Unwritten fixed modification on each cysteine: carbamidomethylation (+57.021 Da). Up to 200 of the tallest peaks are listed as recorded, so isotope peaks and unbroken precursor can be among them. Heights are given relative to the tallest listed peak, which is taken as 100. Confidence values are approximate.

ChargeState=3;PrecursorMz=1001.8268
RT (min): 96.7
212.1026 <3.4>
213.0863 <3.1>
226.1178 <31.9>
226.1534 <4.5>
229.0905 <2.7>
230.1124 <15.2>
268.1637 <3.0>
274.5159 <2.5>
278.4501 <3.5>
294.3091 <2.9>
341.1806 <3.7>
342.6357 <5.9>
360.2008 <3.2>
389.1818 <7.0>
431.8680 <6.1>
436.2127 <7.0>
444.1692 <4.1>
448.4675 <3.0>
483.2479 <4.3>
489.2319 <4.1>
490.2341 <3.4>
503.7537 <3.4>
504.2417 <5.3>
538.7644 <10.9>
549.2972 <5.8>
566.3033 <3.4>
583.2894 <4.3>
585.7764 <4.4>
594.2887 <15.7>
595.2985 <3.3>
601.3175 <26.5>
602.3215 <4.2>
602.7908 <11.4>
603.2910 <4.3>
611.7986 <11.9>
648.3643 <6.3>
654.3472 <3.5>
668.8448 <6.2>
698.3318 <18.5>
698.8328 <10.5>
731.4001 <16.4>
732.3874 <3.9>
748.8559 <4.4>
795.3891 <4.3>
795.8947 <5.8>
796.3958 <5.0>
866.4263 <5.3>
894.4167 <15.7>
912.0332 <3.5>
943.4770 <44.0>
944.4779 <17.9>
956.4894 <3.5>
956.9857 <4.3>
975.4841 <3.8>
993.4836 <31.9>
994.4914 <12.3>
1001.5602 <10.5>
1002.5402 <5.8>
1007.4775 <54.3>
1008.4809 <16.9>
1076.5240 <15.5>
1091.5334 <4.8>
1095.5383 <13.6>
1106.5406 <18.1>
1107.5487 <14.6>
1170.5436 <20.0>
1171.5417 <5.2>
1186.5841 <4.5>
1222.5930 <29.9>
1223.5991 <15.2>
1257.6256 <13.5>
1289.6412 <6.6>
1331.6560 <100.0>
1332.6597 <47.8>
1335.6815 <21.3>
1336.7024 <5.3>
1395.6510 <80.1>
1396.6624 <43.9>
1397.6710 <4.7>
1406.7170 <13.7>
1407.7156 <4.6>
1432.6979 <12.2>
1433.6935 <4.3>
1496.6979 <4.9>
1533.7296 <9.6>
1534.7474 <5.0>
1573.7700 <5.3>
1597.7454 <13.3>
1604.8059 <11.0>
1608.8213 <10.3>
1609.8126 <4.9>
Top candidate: GTLQGHGGWVTQIATTPQYPDM[Oxidation]VLSSSR
Estimated probability: 99%
Next best: none
Modified residues: oxidation on M22
Molecular formula: C130H203N37O43S
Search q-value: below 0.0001
Source protein: Small ribosomal subunit protein RACK1 (MEDL_12406, A0A8S3QLL6)
Explained peaks: TQ-H2O internal (212.10); PD internal (213.09); PQ internal (226.12); TQ internal (230.11); PQY internal (389.18); y4 (436.21); y9^2+ (504.24); b11-H2O^2+ (538.76); y5 (549.30); a6 (566.30); y10^2+ (585.78); b6 (594.29); b12-H2O^2+ (602.79); b12-H2O^2+ M+1 (603.29); b12^2+ (611.80); y6 (648.36); y12^2+ (698.33); y12^2+ M+1 (698.83); y7-CH4SO (731.40); y13^2+ (748.86); y7 (795.39); b16-H2O^2+ (795.89); b16-H2O^2+ M+1 (796.40); a9 (866.43); b9 (894.42); y9-CH4SO (943.48); y9-CH4SO M+1 (944.48); b10-H2O (975.48); b10 (993.48); b10 M+1 (994.49); y9 (1007.48); y9 M+1 (1008.48); b11-H2O (1076.52); y10-CH4SO (1106.54); y10-CH4SO M+1 (1107.55); y10 (1170.54); y10 M+1 (1171.54); b12 (1222.59); b12 M+1 (1223.60); y12-CH4SO (1331.66); y12-CH4SO M+1 (1332.66); b13 (1335.68); y12 (1395.65); y12 M+1 (1396.66); y12 M+2 (1397.67); b14 (1406.72); b14 M+1 (1407.72); y13-CH4SO (1432.70); y13-CH4SO M+1 (1433.69); y13 (1496.70); y14 (1597.75); b16 (1608.82); b16 M+1 (1609.81)

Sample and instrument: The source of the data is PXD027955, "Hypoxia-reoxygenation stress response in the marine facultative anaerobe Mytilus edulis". The sample derives from Mytilus edulis. Recorded for this sample: material: digestive gland mitochondria; extract: phosphoprotein enrichment; treatment: normoxic control. The digest was prepared with trypsin. What were the spectra measured on? Q Exactive.